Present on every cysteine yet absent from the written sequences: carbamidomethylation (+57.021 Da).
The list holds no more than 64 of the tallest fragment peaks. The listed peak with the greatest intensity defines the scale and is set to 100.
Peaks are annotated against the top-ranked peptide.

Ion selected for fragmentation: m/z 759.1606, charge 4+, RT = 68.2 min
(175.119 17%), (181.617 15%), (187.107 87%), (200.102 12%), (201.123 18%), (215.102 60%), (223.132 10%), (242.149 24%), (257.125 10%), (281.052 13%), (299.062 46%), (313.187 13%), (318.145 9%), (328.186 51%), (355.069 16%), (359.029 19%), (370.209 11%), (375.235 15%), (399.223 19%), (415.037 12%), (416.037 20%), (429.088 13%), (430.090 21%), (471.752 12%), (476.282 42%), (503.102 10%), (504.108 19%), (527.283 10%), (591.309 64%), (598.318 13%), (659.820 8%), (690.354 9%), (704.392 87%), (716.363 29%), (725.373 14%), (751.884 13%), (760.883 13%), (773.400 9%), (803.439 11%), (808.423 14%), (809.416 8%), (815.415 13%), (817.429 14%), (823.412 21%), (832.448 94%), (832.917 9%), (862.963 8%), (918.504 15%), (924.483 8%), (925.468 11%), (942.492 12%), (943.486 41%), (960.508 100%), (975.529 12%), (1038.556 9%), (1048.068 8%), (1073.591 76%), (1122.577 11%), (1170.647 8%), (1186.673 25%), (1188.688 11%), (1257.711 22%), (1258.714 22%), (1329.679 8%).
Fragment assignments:
- y_1, 175.119
- y_3, 375.235
- y_4, 476.282
- y_5, 591.309
- y_6, 704.392
- y_7, 832.448
- y_8, 960.508
- y_9, 1073.591
- y_10, 1186.673
- y_11, 1257.711
- b_2, 215.102
- b_3, 328.186
- b_4, 399.223
- b_5, 527.283
- b_6, 598.318
- b_19²⁺, 924.483
- y_8-H2O, 942.492
- y_8-NH3, 943.486
- y_8-H2O²⁺, 471.752
- b_17-H2O²⁺, 823.412
- a_2, 187.107
- internal-AQ, 200.102
- internal-SI, 201.123
- internal-LQ, 242.149
- internal-QQ, 257.125
- internal-IAQ, 313.187
- internal-LQQ, 370.209
- y_11 iso1, 1258.714
Top hit: DVIAQAQSGTGKTATFSIAILQQIDTSIR
Certainty: 99%
Not ruled out: none close
Calculated mass: 3032.6142 Da | Precursor error: -0.3 ppm | Cleavages seen: 15 of 28

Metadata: Material from Drosophila melanogaster was analysed. Recorded for this sample: material: ovary; extract: streptavidin-enriched biotinylated peptides. The protease used was trypsin. Instrument and fragmentation method: Orbitrap Eclipse, HCD.